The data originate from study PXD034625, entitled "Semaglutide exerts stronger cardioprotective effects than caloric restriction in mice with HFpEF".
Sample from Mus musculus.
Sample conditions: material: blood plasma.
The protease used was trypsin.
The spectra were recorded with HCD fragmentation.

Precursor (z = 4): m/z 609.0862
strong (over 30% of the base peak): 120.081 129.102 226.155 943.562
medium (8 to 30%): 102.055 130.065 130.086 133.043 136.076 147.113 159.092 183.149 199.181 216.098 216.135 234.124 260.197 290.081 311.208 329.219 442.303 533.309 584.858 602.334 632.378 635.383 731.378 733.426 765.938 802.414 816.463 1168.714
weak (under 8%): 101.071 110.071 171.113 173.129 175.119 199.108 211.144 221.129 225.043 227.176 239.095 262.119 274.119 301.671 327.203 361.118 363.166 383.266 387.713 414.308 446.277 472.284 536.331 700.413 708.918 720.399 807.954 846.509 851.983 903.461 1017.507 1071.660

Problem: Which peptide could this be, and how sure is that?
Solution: SKLIC[Carbamidomethyl]EATNFTPKPITVSWLK
Certainty: very strong

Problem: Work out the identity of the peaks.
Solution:
| m/z | ion |
|---|---|
| 129.102 | y1-H2O |
| 943.562 | y8 |
| 120.081 | F immonium |
| 226.155 | internal-PK |
| 147.113 | y1 |
| 159.092 | W immonium |
| 1168.714 | y10 |
| 533.309 | y4 |
| 133.043 | C(cam) immonium |
| 216.135 | b2 |
| 733.426 | y6 |
| 102.055 | E immonium |
| 731.378 | b6 |
| 442.303 | b4 |
| 260.197 | y2 |
| 635.383 | y11(2+) |
| 765.938 | y13(2+) |
| 802.414 | b7 |
| 816.463 | y14(2+) |
| 290.081 | internal-C[Carbamidomethyl]E |
| 329.219 | b3 |
| 584.858 | y10(2+) |
| 130.086 | y1-NH3 |
| 632.378 | y5 |
| 216.098 | internal-TN |
| 311.208 | b3-H2O |
| 199.181 | internal-LI-CO |
| 183.149 | internal-PI-CO |
| 234.124 | internal-NF-CO |
| 602.334 | b5 |
| 361.118 | internal-C[Carbamidomethyl]EA |
| 472.284 | y8(2+) |
| 274.119 | internal-SW |
| 536.331 | y9(2+) |
| 1017.507 | b9 |
| 262.119 | internal-NF |
| 903.461 | b8 |
| 414.308 | a4 |
| 846.509 | y7 |
| 199.108 | b2-NH3 |
| 446.277 | y3 |
| 363.166 | internal-TNF |
| 211.144 | internal-PI |
| 327.203 | internal-TPK |
| 227.176 | internal-LI |
| 301.671 | b5(2+) |
| 708.918 | y12(2+) |
| 807.954 | y14-NH3(2+) |
| 851.983 | y15(2+) |
| 1071.660 | y9 |